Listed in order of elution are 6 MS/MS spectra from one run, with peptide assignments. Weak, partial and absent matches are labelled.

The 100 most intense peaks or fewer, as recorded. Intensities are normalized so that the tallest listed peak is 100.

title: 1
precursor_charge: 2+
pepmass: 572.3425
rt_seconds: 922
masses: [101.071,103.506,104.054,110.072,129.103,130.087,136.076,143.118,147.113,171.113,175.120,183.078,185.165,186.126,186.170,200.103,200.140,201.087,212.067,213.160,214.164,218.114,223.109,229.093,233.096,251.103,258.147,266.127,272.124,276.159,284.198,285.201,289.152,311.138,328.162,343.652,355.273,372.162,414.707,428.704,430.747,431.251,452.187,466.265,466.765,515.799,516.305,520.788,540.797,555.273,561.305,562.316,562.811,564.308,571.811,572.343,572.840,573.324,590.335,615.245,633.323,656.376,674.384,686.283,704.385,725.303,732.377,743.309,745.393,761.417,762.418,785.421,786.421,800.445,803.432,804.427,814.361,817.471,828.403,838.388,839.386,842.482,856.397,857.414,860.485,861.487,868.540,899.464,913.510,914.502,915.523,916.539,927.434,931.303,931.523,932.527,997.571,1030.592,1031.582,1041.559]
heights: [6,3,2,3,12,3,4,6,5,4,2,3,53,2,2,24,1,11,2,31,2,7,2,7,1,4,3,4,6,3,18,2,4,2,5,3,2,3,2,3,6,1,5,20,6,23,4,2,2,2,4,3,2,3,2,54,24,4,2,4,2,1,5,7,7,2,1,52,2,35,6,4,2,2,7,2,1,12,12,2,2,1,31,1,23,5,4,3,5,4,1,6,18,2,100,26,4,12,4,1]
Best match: IVAVSLREEK (0.99)
Peak labels:
147.113  y1
276.159  y2
561.305  y4
674.384  y5
761.417  y6
860.485  y7
430.747  y7 2+
931.523  y8
466.265  y8 2+
1030.592  y9
515.799  y9 2+
213.160  b2
284.198  b3
997.571  b9
129.103  y1-H2O
130.087  y1-NH3
258.147  y2-H2O
656.376  y5-H2O
842.482  y7-H2O
913.510  y8-H2O
914.502  y8-NH3
185.165  a2
572.343  precursor 2+
143.118  VA-CO internal
171.113  VA internal
186.170  a2 M+1
214.164  b2 M+1
285.201  b3 M+1
431.251  y7 2+ M+1
466.765  y8 2+ M+1
516.305  y9 2+ M+1
572.840  precursor 2+ M+1
762.418  y6 M+1
861.487  y7 M+1
932.527  y8 M+1
Probably mixed in: NNVINTWRK [z=2] - b2 229.093, b3 328.162, y5 704.385, y6 817.471, y7 916.539

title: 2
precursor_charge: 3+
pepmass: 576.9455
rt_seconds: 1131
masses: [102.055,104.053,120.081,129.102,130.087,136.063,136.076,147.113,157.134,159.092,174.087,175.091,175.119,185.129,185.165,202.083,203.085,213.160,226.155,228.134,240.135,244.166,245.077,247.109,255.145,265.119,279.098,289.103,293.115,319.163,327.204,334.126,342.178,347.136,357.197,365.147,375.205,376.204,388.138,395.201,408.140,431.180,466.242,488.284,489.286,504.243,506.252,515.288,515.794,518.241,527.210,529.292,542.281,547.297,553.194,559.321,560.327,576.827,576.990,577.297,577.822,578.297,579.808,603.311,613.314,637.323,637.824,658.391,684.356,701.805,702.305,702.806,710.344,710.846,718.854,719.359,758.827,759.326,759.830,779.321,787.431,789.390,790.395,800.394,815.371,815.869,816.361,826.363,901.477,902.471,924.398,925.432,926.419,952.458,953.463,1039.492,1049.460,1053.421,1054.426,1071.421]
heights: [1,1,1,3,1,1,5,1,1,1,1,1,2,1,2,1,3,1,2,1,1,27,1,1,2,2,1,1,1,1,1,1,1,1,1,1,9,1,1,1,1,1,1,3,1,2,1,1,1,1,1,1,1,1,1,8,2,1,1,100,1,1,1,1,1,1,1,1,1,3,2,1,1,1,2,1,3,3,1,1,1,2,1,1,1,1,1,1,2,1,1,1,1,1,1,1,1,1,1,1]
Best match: EYYDEKNEVAIAER (0.99)
Peak labels:
175.119  y1
375.205  y3
488.284  y4
559.321  y5
658.391  y6
787.431  y7
901.477  y8
515.288  y9 2+
579.808  y10 2+
637.323  y11 2+
718.854  y12 2+
800.394  y13 2+
293.115  b2
1071.421  b8
710.344  y12-NH3 2+
553.194  b4-H2O
1053.421  b8-H2O
527.210  b8-H2O 2+
102.055  a1
265.119  a2
408.140  YDE internal
136.076  Imm-Y
489.286  y4 M+1
515.794  y9 2+ M+1
560.327  y5 M+1
637.824  y11 2+ M+1
710.846  y12-NH3 2+ M+1
719.359  y12 2+ M+1
1054.426  b8-H2O M+1

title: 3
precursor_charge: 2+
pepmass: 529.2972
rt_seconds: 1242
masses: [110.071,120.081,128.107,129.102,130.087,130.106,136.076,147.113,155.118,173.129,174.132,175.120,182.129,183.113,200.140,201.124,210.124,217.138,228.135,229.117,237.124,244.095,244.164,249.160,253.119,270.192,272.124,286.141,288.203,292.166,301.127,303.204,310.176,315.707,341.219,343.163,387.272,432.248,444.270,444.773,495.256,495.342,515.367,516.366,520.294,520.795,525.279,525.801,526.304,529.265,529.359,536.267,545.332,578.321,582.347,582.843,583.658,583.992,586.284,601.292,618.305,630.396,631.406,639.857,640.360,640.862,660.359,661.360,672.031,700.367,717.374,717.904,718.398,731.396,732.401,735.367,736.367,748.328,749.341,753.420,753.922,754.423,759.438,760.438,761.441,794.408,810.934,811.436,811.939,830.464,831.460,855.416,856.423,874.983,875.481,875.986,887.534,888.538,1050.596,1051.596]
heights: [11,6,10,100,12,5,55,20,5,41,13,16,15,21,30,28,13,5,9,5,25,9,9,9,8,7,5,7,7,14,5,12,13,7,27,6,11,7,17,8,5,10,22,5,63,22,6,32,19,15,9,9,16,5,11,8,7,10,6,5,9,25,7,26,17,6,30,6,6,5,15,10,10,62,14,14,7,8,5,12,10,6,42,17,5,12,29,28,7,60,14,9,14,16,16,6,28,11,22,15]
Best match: QVVADLEGVK (0.99)
Peak labels:
147.113  y1
303.204  y3
432.248  y4
545.332  y5
660.359  y6
731.396  y7
830.464  y8
228.135  b2
129.102  y1-H2O
130.087  y1-NH3
210.124  b2-H2O
310.176  b3-NH3
495.256  b5-H2O
794.408  b8-H2O
200.140  a2
520.294  precursor-H2O 2+
286.141  VAD internal
130.106  y1-H2O M+1
520.795  precursor-H2O 2+ M+1
661.360  y6 M+1
732.401  y7 M+1
831.460  y8 M+1
Probably mixed in: VTYKDAGVDIYKEDKVIR [z=4] - y1 175.120, b2 201.124, y2 288.203, y3 387.272, y4 515.367, y5 630.396, b7 735.367, y6 759.438, y7 887.534, y8 1050.596

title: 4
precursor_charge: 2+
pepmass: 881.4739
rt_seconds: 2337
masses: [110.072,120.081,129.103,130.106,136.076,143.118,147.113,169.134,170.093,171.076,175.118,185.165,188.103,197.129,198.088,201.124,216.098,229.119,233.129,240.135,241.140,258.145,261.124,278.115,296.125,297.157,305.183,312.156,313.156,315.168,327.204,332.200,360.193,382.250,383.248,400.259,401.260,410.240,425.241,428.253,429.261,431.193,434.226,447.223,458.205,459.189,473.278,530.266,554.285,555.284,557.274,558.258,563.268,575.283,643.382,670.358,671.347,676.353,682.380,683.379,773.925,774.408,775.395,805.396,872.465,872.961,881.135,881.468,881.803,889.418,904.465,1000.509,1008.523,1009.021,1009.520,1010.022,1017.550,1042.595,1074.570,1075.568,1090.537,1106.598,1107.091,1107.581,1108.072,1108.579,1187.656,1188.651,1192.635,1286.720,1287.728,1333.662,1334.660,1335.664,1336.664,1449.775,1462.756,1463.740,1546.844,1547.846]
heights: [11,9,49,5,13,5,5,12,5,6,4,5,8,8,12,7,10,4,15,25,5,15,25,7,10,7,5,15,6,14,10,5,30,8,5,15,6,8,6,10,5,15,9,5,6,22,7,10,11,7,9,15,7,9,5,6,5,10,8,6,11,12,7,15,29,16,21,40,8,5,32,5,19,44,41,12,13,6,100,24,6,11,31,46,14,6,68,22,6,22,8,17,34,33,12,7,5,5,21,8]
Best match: QSPYVIGIVELEEGTK (0.99)
Peak labels:
147.113  y1
305.183  y3
434.226  y4
563.268  y5
676.353  y6
805.396  y7
904.465  y8
1017.550  y9
1074.570  y10
1187.656  y11
1286.720  y12
1449.775  y13
1546.844  y14
773.925  y14 2+
216.098  b2
575.283  b5
129.103  y1-H2O
198.088  b2-H2O
296.125  b3-NH3
458.205  b4-H2O
459.189  b4-NH3
557.274  b5-H2O
558.258  b5-NH3
670.358  b6-H2O
671.347  b6-NH3
188.103  a2
872.465  precursor-H2O 2+
881.468  precursor 2+
201.124  VE-CO internal
229.119  VE internal
233.129  PY-CO internal
261.124  PY internal
360.193  PYV internal
447.223  SPYV internal
473.278  PYVI internal
643.382  PYVIGI internal
136.076  Imm-Y
130.106  y1-H2O M+1
872.961  precursor-H2O 2+ M+1
1075.568  y10 M+1
1188.651  y11 M+1
1287.728  y12 M+1
1547.846  y14 M+1
Probably mixed in: EKGIPVPVDLEKPFSIDENLWGR [z=3] - y1 175.118, b2 258.145, b3 315.168, b4 428.253, y7 889.418, y11 1333.662

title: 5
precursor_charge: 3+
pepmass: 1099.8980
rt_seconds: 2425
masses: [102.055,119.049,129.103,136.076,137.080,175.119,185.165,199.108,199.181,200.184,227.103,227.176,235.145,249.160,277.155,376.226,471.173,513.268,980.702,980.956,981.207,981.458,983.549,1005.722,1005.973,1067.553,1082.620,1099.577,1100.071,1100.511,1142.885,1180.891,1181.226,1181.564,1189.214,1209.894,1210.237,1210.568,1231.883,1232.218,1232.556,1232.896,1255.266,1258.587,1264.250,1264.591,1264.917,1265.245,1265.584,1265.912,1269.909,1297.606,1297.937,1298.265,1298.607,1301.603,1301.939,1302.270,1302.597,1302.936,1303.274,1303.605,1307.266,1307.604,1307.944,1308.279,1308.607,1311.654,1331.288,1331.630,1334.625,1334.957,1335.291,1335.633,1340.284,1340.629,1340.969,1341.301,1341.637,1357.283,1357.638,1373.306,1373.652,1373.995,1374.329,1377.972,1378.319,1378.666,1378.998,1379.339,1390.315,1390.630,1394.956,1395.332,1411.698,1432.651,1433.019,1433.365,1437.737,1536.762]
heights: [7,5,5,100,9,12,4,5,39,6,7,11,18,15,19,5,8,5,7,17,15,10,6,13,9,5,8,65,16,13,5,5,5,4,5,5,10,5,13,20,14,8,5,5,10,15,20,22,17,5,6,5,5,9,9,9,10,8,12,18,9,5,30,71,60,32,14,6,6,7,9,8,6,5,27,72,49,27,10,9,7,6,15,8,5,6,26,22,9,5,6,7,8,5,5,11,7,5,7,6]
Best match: LLNEVSNLHQYPQPINPELMDEISKFTK (0.30) / LINEVSNLHQYPQPINPELMDEISKFTK (0.30)
Peak labels (top candidate):
1437.737  y12
227.176  b2
1311.654  b11
1536.762  b13
129.103  y1-H2O
199.181  a2
102.055  Imm-E
136.076  Imm-Y
137.080  Imm-Y M+1
200.184  a2 M+1

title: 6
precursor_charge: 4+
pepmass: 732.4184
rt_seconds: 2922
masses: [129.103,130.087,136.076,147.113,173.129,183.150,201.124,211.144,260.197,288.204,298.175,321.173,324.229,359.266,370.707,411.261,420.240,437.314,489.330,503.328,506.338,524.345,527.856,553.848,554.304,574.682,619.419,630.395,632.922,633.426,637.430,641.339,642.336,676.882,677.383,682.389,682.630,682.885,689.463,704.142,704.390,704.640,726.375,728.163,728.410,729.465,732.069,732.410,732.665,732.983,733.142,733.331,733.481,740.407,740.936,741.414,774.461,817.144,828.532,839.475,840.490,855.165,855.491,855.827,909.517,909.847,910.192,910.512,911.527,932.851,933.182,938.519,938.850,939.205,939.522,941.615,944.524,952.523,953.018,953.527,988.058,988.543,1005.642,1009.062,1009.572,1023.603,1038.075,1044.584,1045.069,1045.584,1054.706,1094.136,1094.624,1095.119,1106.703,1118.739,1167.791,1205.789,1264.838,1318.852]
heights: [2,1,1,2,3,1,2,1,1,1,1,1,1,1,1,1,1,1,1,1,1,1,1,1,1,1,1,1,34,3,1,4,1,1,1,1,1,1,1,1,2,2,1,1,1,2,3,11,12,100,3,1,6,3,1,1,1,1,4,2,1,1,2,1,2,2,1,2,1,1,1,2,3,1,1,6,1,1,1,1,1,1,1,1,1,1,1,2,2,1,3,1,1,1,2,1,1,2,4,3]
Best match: ISYNELKELDKLKSELIAVVSHELR (0.99)
Peak labels:
288.204  y2
554.304  y4
641.339  y5
321.173  y5 2+
740.407  y6
370.707  y6 2+
839.475  y7
420.240  y7 2+
910.512  y8
1023.603  y9
676.882  y12 2+
740.936  y13 2+
574.682  y15 3+
817.144  y21 3+
855.165  y22 3+
909.517  y23 3+
682.389  y23 4+
938.519  y24 3+
704.142  y24 4+
201.124  b2
952.523  b16 2+
1009.062  b17 2+
1044.584  b18 2+
1094.136  b19 2+
173.129  a2
728.163  precursor-NH3 4+
732.410  precursor 4+
136.076  Imm-Y
677.383  y12 2+ M+1
704.390  y24 4+ M+1
704.640  y24 4+ M+2
728.410  precursor-NH3 4+ M+1
732.665  precursor 4+ M+1
741.414  y6 M+1
855.491  y22 3+ M+1
855.827  y22 3+ M+2
909.847  y23 3+ M+1
938.850  y24 3+ M+1
953.018  b16 2+ M+1
953.527  b16 2+ M+2
1009.572  b17 2+ M+1
Probably mixed in: SLPLLLVVRDVLK [z=2] - y1 147.113, y2 260.197, b3 298.175, y3 359.266, b4 411.261, b5 524.345, y5 630.395, b6 637.430, y6 729.465, y7 828.532, y8 941.615, y9 1054.706, b10 1106.703, y10 1167.791, y11 1264.838, b12 1318.852

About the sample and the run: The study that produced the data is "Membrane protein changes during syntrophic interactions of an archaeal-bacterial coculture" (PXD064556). Organisms in this study: Nitratidesulfovibrio vulgaris str. Hildenborough and Methanococcus maripaludis S2. Sample conditions: treatment: monoculture; material: whole cells; medium: CCMA medium, anaerobic, 37 °C; time: stationary phase. Proteins were cut into peptides with trypsin. Instrument: Orbitrap Exploris 480; fragmentation: HCD.